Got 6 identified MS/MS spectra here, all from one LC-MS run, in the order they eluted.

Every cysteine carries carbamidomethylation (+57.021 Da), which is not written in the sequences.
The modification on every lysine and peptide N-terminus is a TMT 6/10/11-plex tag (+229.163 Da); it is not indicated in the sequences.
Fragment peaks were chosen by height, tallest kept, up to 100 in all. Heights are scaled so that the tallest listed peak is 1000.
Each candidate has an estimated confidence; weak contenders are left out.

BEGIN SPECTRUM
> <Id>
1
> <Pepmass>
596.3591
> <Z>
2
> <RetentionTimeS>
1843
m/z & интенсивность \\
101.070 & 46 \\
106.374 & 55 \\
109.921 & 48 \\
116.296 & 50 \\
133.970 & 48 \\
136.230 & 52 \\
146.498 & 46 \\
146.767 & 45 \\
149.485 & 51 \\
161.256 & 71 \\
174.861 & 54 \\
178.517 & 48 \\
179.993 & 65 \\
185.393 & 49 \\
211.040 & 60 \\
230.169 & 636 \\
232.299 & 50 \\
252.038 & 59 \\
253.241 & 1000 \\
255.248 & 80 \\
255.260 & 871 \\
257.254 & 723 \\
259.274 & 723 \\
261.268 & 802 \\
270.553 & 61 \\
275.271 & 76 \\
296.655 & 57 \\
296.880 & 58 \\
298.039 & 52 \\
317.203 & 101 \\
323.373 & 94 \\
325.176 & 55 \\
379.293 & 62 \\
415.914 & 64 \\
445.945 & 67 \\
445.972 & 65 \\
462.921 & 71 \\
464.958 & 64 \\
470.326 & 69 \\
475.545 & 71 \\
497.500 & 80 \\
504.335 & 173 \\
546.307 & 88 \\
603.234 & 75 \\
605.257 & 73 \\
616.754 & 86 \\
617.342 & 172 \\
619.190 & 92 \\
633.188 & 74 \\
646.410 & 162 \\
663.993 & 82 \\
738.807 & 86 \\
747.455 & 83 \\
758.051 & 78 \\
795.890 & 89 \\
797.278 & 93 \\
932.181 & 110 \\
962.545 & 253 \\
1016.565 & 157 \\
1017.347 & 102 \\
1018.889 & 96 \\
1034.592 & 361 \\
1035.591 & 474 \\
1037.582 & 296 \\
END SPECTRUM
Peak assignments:
230.17 → whole tag
504.34 → y2
617.34 → b4
646.41 → y4
317.20 → b1
546.31 → b3
747.46 → y5
101.07 → immonium Q
Putative peptide: SQTAAQK [high, 90%]
PTMs: only the fixed ones | Share of listed intensity explained: 14% | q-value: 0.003 | Neutral mass: 1190.704 Da | Residues the ladder does not order: Q6-K7

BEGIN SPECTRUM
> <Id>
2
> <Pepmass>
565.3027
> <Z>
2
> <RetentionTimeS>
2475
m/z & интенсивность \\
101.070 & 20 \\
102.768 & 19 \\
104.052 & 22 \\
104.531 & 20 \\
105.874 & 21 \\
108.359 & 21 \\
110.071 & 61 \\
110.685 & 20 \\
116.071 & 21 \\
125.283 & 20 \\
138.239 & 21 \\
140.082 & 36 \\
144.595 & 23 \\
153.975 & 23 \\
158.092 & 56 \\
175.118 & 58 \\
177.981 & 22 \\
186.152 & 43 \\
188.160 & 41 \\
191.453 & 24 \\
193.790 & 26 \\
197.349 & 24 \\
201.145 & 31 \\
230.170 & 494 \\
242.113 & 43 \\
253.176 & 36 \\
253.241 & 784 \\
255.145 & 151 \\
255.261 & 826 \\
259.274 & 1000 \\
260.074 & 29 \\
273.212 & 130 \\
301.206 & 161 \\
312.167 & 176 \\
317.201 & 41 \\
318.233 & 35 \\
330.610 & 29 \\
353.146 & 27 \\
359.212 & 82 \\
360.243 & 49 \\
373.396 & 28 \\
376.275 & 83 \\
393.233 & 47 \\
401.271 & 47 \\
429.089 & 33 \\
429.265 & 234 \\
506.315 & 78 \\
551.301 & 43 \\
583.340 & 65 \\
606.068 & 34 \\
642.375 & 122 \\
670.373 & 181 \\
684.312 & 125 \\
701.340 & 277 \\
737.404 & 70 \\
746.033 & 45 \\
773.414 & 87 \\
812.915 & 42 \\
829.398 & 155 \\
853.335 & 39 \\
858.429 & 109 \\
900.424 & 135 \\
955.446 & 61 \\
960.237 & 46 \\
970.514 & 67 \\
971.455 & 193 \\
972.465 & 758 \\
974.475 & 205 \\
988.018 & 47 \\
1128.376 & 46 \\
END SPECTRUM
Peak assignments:
230.17 → whole tag
701.34 → y7
429.27 → b2
670.37 → b5
312.17 → y3-17
301.21 → b1
829.40 → y8
255.15 → y2-17
273.21 → a1
684.31 → y7-17
642.38 → a5
858.43 → b7
583.34 → b4
175.12 → y1
158.09 → y1-17
401.27 → a2
242.11 → int PGS
104.05 → immonium M
101.07 → immonium Q
Putative peptide: AQPGSMGPR [very high, 99%]
PTMs: only the fixed ones | Share of listed intensity explained: 32% | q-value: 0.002 | Neutral mass: 1128.591 Da | Residues the ladder does not order: P3-G4, M6-G7

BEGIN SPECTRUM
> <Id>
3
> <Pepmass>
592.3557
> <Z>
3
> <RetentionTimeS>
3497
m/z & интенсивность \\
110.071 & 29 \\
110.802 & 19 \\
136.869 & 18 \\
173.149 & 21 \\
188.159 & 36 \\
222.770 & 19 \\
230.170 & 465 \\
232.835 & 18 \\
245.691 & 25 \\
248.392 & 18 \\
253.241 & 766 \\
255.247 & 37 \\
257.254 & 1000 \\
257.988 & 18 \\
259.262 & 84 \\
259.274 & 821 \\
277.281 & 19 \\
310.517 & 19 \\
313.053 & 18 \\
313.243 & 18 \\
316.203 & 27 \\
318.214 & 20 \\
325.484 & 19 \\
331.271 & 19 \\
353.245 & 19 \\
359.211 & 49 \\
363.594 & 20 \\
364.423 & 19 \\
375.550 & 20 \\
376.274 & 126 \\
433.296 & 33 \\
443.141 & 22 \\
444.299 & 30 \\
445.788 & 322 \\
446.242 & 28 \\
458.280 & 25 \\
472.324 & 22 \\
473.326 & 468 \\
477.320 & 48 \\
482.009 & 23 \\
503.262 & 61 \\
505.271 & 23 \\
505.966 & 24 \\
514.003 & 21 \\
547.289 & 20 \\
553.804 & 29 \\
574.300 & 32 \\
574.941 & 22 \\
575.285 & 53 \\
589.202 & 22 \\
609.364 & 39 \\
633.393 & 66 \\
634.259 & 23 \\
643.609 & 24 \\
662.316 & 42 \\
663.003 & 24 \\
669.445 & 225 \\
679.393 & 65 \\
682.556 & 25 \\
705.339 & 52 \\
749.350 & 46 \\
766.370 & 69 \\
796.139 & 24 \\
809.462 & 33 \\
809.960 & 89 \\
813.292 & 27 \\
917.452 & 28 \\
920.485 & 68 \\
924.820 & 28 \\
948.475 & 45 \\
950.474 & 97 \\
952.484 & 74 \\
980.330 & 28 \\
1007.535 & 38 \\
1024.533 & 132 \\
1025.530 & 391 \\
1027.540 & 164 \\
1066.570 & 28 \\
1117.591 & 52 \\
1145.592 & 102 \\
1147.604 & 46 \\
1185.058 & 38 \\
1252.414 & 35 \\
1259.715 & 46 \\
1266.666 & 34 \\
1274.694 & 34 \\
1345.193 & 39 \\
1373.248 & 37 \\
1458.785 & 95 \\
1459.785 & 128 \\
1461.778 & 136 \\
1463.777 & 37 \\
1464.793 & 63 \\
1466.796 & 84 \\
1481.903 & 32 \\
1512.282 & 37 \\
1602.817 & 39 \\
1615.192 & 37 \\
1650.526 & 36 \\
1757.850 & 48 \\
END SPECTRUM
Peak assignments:
473.33 → y2
230.17 → whole tag
669.45 → y4
376.27 → y1
575.29 → b3
359.21 → b1
749.35 → b5
662.32 → b4
553.80 → b6^2
446.24 → b2
547.29 → a3
Putative peptide: ESESSKPVPK [high, 90%]
PTMs: only the fixed ones | Share of listed intensity explained: 19% | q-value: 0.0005 | Neutral mass: 1774.045 Da | Residues the ladder does not order: P7-V8
Likely co-fragmented peptide: SADAMTK, charge 2, m/z 591.33; its peaks: y2 477.32, b3 503.26, b4 574.30, y4 679.39, b5 705.34

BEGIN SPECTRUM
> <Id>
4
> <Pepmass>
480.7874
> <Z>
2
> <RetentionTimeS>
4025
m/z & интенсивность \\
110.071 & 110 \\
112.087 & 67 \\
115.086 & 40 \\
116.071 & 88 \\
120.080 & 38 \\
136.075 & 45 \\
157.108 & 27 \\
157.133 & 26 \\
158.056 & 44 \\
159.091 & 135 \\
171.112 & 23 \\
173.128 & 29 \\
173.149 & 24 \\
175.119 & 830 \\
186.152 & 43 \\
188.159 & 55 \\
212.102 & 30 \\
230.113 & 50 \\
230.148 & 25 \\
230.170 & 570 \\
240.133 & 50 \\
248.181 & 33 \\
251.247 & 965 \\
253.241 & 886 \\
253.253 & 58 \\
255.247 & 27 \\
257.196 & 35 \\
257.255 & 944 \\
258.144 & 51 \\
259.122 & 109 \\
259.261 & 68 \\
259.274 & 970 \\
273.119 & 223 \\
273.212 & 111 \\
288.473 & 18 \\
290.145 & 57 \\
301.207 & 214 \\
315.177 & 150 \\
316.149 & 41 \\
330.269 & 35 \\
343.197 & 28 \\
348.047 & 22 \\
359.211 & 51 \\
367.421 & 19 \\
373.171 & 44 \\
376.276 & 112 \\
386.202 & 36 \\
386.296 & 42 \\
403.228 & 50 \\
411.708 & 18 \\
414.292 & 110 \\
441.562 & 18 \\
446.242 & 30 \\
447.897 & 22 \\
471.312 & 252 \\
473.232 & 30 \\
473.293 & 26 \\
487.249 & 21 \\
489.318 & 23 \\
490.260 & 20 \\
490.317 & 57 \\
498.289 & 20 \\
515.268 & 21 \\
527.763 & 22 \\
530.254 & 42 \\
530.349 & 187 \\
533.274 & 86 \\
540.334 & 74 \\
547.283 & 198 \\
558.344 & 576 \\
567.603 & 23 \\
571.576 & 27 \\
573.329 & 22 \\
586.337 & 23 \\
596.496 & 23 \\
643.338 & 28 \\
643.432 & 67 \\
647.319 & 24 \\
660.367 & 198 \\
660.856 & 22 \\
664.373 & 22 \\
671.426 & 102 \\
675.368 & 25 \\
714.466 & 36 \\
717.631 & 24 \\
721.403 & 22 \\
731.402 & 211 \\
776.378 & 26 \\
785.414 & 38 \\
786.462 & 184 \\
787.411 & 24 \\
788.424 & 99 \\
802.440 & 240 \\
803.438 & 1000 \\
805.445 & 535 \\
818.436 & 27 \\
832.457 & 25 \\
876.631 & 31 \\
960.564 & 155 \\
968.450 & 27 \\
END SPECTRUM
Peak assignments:
175.12 → y1
558.34 → b4
230.17 → whole tag
471.31 → b3
273.12 → y2-17
301.21 → b1
660.37 → y6
547.28 → y5
530.35 → a4
786.46 → b6
960.56 → parent
273.21 → a1
414.29 → b2
671.43 → b5
540.33 → b4-18
112.09 → immonium R-17
643.43 → a5
290.15 → y2
258.14 → int IGS
240.13 → int IGS-18
403.23 → y3
373.17 → int GSLD
530.25 → y5-17
386.30 → a2
316.15 → int SLD
386.20 → y3-17
473.23 → y4-17
643.34 → y6-17
157.11 → y1-18
490.26 → y4
Putative peptide: AIGSLDR [very high, 99%]
PTMs: only the fixed ones | Share of listed intensity explained: 36% | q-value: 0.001 | Neutral mass: 959.560 Da | Residues the ladder does not order: none

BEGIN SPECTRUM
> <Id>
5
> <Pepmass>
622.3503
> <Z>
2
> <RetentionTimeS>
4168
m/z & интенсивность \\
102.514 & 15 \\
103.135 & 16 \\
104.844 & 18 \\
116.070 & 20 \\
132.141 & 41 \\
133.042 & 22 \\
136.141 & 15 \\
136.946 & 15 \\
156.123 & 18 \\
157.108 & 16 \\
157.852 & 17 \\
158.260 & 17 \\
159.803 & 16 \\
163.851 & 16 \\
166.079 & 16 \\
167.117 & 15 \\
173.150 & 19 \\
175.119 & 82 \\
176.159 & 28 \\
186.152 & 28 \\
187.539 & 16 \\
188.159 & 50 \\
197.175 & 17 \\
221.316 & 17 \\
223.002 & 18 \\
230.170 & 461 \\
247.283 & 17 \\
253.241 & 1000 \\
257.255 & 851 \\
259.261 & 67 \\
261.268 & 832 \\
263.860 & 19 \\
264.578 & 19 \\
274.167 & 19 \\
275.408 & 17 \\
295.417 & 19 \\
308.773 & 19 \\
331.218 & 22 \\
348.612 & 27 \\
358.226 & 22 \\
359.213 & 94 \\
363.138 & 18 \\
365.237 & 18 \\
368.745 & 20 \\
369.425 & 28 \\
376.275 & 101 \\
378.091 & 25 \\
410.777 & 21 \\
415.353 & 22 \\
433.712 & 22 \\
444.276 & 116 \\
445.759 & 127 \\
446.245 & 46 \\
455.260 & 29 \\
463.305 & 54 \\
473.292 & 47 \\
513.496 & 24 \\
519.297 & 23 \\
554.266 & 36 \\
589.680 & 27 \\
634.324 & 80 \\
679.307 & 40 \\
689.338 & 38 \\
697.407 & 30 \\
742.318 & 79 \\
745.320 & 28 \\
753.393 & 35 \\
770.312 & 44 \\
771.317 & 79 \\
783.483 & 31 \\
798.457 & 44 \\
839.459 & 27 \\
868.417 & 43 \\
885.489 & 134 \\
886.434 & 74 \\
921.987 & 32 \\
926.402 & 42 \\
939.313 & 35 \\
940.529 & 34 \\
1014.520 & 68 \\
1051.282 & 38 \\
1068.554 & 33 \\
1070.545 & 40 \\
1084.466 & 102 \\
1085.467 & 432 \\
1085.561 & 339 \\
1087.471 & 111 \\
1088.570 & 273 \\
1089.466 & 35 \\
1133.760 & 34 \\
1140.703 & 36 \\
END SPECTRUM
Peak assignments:
230.17 → whole tag
376.28 → y1
634.32 → b4
463.31 → y2
446.25 → b2
798.46 → y5
868.42 → b6
697.41 → y4
519.30 → a3
Putative peptide: DTTSFSK [high, 85%]
PTMs: only the fixed ones | Share of listed intensity explained: 12% | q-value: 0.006 | Neutral mass: 1242.686 Da | Residues the ladder does not order: D1-T2

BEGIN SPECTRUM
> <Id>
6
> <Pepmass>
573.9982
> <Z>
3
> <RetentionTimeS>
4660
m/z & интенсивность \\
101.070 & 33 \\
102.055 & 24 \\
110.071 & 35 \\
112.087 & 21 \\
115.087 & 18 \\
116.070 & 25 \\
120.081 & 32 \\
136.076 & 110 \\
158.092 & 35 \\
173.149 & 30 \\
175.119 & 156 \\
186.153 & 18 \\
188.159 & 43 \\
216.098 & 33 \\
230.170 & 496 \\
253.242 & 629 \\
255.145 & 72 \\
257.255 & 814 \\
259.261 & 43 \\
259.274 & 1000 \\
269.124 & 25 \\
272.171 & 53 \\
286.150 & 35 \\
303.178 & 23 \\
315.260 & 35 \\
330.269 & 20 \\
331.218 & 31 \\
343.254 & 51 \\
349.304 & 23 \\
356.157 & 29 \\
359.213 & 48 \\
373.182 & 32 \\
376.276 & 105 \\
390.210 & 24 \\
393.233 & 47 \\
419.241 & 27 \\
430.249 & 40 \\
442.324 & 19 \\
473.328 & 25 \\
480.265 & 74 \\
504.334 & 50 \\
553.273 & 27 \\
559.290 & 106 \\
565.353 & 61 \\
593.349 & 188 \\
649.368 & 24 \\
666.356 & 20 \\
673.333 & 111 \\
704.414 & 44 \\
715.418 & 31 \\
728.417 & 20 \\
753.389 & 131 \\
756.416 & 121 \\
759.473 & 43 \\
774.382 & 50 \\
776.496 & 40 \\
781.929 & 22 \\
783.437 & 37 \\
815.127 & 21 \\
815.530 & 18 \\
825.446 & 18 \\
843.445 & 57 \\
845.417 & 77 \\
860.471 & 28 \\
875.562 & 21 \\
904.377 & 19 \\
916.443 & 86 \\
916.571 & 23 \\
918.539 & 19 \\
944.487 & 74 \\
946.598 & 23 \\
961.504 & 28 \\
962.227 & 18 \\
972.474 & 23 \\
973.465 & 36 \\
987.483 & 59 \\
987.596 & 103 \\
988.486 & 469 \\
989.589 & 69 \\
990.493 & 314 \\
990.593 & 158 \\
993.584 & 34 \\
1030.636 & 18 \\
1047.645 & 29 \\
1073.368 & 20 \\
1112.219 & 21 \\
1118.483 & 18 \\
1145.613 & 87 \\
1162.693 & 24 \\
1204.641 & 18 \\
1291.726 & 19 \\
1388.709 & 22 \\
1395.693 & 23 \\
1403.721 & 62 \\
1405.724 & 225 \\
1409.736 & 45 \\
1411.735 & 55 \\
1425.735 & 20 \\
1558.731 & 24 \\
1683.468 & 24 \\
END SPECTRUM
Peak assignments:
230.17 → whole tag
175.12 → y1
673.33 → b4
559.29 → b3
845.42 → b6
944.49 → b7
255.15 → y2-17
272.17 → y2
774.38 → b5
359.21 → b1
759.47 → y4-17
430.25 → b2
776.50 → y4
158.09 → y1-17
120.08 → immonium F
331.22 → a1
1047.65 → y7
419.24 → y3
102.06 → immonium E
946.60 → y6
875.56 → y5
112.09 → immonium R-17
Putative peptide: EAENTAVKFPR [high, 90%]
PTMs: only the fixed ones | Share of listed intensity explained: 20% | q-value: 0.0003 | Neutral mass: 1718.973 Da | Residues the ladder does not order: none

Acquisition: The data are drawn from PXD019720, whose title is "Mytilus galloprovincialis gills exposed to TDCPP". Organism: Mytilus galloprovincialis. Experimental condition: run type: fraction series; material: gills; mixed conditions: control, solvent control (acetone) and TDCPP 10 µg/L at 7 and 28 days; extract: high pH reversed-phase peptide fraction; fraction: fraction 4. Proteolysis: trypsin. Instrument used: LTQ Orbitrap Elite.